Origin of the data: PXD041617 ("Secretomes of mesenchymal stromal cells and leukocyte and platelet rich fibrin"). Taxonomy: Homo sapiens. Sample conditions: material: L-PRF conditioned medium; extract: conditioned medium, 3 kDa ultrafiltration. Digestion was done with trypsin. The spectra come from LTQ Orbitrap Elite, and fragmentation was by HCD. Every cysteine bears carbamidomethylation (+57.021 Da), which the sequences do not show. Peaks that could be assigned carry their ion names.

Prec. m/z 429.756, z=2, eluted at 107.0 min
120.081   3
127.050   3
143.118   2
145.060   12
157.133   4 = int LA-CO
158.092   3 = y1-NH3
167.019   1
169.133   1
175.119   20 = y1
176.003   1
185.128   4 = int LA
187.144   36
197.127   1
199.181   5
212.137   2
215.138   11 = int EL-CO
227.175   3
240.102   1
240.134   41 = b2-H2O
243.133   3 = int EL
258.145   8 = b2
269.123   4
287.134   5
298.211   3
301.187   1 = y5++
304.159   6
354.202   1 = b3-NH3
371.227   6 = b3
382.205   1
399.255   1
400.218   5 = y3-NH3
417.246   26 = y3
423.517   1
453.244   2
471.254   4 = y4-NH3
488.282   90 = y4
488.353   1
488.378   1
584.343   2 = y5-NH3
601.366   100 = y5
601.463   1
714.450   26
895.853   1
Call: EKLAELR
Assignment confidence: 60%
Precursor neutral mass: 857.497 Da